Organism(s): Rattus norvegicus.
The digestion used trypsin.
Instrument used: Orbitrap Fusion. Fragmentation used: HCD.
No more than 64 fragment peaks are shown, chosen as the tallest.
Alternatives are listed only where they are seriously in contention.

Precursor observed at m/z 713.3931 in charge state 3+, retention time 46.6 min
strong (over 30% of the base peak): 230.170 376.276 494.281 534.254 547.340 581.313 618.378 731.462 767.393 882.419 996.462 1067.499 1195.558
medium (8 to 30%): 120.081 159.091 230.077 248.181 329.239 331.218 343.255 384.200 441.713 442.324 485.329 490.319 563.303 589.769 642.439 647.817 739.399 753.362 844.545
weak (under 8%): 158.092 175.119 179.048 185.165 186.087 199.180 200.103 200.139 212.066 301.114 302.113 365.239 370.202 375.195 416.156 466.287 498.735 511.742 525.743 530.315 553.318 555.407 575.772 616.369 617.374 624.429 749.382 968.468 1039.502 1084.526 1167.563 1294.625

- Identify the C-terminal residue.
  The residue is lysine (K).

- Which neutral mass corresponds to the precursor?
  The calculation (m/z − 1.00728) × 3 returns 2137.157 Da.

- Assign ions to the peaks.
  158.092: internal-NA-CO, 159.091: imm W, 186.087: internal-NA, 200.103: internal-AQ, 230.077: internal-DN, 230.170: tag ion, 301.114: internal-DNA, 302.113: internal-WD, 331.218: b1, 376.276: y1, 416.156: internal-WDN, 466.287: a2, 490.319: y2, 494.281: b2, 530.315: y3-NH3, 547.340: y3, 553.318: a3, 563.303: b3-H2O, 581.313: b3, 618.378: y4, 731.462: y5, 739.399: a4, 749.382: b4-H2O, 767.393: b4, 844.545: y6, 882.419: b5, 968.468: a6, 996.462: b6, 1039.502: a7, 1067.499: b7, 1167.563: a8, 1195.558: b8, 1294.625: b9

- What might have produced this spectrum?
  (+229.16)-TYSWDNAQVILAGNK(+229.16) [99%]

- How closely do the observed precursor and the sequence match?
  The error is +0.1 ppm, given a calculated m/z of 713.3931.

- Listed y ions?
  y1, y2, y3, y4, y5 and y6.